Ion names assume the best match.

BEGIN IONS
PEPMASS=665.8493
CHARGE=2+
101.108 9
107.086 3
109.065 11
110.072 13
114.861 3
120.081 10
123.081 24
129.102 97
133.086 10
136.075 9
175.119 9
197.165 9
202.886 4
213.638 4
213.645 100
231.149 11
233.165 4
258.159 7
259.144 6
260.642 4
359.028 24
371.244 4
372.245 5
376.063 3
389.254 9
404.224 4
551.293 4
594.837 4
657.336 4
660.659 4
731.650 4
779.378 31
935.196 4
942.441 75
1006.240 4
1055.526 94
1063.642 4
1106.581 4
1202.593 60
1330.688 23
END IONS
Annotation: 1055.526: b8, 942.441: y7, 1202.593: y9, 779.378: y6, 1330.688: parent, 120.081: immonium F, 101.108: a1, 175.119: y1, 136.075: immonium Y, 389.254: b3, 258.159: b2-H2O, 259.144: b2-NH3, 371.244: b3-H2O, 404.224: y3, 657.336: parent-NH3++, 551.293: y4
Putative IDs:
  KFLYNNFQTR: high, 99%
Intensity explained: 50%; Backbone bonds with an ion: 7 of 9; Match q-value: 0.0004; Source protein: Phycobilisome 32.1 kDa linker polypeptide, phycocyanin-associated, rod 1 (cpcC1, P73203); Residues: 85-94; Order taken from the database: F2-L3

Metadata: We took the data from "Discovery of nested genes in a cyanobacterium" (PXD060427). The sample under study is from Synechocystis sp. PCC 6803. The study combined ribosome profiling and deep proteomics to identify nested genes in the cyanobacterium Synechocystis sp. PCC 6803. FLAG-tagged proteins, including nested-gene products and their host-gene products, with sfGFP-FLAG as control, were expressed from a rhamnose-inducible plasmid and subjected to anti-FLAG co-immunoprecipitation in triplicate. Enzyme: trypsin. Instrument of acquisition: Q Exactive HF. Where isotope peaks gave a fragment's charge, it was converted to its singly charged m/z.